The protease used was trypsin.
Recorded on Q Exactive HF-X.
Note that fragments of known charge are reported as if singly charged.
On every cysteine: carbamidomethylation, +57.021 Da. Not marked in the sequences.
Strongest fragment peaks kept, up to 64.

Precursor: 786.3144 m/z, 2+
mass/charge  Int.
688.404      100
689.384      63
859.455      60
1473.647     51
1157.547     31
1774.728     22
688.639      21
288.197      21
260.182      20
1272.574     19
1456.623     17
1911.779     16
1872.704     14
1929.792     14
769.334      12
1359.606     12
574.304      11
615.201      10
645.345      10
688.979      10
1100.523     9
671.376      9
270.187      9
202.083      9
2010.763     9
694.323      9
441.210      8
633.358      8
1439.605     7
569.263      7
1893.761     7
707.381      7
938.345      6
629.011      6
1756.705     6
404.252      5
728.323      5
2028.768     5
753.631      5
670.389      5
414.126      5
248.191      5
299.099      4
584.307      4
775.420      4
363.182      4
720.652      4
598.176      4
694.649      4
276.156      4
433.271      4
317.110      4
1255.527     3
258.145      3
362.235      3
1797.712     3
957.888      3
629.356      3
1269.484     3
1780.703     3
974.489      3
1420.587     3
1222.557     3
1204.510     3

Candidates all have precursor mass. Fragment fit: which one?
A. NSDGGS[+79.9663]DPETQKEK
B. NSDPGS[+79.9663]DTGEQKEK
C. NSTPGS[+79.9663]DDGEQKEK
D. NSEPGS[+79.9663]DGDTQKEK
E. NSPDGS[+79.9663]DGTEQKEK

The answer is A. Matched b and y ions stand at 8 for A, 5 for B, 4 for C, 4 for D and 3 for E.

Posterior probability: 0.99
Annotated peaks:
b2: 202.083
y2-H2O: 258.145
y2: 276.156
b3-H2O: 299.099
b3: 317.110
y3: 404.252
b5-NH3: 414.126
internal-PETQK: 584.307
b7-H3PO4: 615.201
y5: 633.358
y7: 859.455
y8: 974.489
y10-H3PO4: 1100.523
y11-H3PO4: 1157.547
y11: 1255.527
y12-H3PO4: 1272.574
y13-H3PO4: 1359.606